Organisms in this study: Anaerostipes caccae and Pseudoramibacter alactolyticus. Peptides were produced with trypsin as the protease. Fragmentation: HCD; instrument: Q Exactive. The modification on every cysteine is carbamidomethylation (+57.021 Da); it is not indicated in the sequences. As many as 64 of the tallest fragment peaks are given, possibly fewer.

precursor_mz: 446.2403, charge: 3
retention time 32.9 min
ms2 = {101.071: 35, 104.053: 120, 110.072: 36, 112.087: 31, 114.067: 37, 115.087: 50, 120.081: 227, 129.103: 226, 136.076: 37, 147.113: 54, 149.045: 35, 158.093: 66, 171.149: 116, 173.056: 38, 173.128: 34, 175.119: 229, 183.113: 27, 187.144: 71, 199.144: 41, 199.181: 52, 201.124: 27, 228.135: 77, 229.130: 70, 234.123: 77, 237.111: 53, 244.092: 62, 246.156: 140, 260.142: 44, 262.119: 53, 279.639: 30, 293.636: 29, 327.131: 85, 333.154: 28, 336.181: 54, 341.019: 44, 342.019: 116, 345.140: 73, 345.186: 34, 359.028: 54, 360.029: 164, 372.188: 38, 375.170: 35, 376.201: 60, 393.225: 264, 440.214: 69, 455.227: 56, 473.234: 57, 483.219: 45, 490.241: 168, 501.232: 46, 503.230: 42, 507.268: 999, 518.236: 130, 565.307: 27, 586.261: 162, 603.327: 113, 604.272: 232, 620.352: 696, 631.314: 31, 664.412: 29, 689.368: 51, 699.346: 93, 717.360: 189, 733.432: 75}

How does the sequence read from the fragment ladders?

The neutral mass calculated from the precursor m/z 446.2403 and charge 3+ is 1335.699 Da.

For the y series, read from the C-terminus and start from water plus a proton (19.018):
y1 175.119: +156.101 = R
y2 246.156: +71.037 = A
y3 393.225: +147.069 = F
y4 507.268: +114.043 = N
y5 620.352: +113.084 = L/I
y6 733.432: +113.080 = L/I
How far from the last y ion to MH+? 603.27 = residues left unassigned

b ions read from the N-terminal end; the starting point is a proton (1.007):
b2 260.142: +259.135 = possibly K + M (order not shown)
b3 375.170: +115.028 = D
b(n) 503.230: +128.060 = possibly Q, or A + G (order not shown)
b(n) 604.272: +101.042 = T
b(n) 717.360: +113.088 = L/I

Combined: {259.135}D{128.060}TLLNFAR. These steps give only the mass of each gap. I and L are not distinguished.

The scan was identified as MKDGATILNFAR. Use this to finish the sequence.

259.135: MK, 259.135 by calculation
128.060: GA, 128.059 by calculation
The peptide's calculated mass is 1335.697 Da.

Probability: 95%
Ion assignments: [(104.053, "imm M"), (112.087, "imm R-NH3"), (120.081, "imm F"), (158.093, "y1-NH3"), (173.056, "internal DG"), (175.119, "y1"), (228.135, "internal LN"), (229.130, "y2-NH3"), (234.123, "internal NF-CO"), (244.092, "internal DGA"), (246.156, "y2"), (260.142, "b2"), (262.119, "internal NF"), (293.636, "b6-H2O 2+"), (333.154, "internal NFA"), (345.140, "internal DGAT"), (372.188, "internal KDGA"), (375.170, "b3"), (376.201, "y3-NH3"), (393.225, "y3"), (490.241, "y4-NH3"), (503.230, "b5"), (507.268, "y4"), (586.261, "b6-H2O"), (604.272, "b6"), (620.352, "y5"), (689.368, "a7"), (699.346, "b7-H2O"), (717.360, "b7"), (733.432, "y6")]